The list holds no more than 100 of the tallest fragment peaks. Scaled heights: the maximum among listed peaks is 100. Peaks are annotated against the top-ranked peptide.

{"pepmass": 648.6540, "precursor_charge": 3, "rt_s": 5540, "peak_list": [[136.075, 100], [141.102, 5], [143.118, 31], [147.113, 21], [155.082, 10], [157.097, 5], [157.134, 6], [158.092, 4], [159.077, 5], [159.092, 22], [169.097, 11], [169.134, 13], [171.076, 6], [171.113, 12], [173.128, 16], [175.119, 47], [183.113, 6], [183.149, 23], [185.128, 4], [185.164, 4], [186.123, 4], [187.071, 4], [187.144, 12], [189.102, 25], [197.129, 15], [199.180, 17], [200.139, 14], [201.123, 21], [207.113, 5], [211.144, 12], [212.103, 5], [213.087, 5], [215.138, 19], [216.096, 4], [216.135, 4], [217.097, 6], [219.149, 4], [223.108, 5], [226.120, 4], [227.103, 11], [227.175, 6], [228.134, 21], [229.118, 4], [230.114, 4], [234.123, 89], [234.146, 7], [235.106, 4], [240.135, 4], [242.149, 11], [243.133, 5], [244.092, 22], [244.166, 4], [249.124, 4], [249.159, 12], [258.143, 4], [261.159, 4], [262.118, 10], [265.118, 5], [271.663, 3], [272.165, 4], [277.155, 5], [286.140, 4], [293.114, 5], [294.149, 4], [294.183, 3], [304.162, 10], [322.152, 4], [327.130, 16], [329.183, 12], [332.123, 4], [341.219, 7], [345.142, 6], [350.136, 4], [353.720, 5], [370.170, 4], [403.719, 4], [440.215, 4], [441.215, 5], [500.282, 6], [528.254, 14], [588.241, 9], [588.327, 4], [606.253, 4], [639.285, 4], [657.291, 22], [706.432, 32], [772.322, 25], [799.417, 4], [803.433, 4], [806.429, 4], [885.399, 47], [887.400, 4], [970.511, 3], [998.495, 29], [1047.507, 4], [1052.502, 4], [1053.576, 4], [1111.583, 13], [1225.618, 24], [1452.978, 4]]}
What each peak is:
| m/z | ion |
|---|---|
| 158.092 | y1-NH3 |
| 175.119 | y1 |
| 234.123 | a2 |
| 262.118 | b2 |
| 304.162 | y2 |
| 327.130 | internal-DQT-H2O |
| 329.183 | internal-TIN |
| 341.219 | internal-INL |
| 345.142 | internal-DQT |
| 441.215 | y3 |
| 528.254 | y4 |
| 588.241 | b5-H2O |
| 606.253 | b5 |
| 639.285 | y5-H2O |
| 657.291 | y5 |
| 772.322 | y6 |
| 885.399 | y7 |
| 998.495 | y8 |
| 1111.583 | y9 |
| 1225.618 | y10 |
Top hit: [Carbamidomethyl]-GFDQTINLILDESHER 0.70

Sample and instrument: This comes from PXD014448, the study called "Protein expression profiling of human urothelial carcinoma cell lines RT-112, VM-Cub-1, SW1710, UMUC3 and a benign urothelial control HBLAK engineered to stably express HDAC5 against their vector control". Taxonomy: Homo sapiens. The sample: strain: UM-UC-3; material: cultured cells; genotype: empty vector control; health: urothelial carcinoma; medium: DMEM GlutaMAX with 10% fetal calf serum. Proteins were cut into peptides with trypsin. The instrument in this experiment was Q Exactive; ions were fragmented by HCD.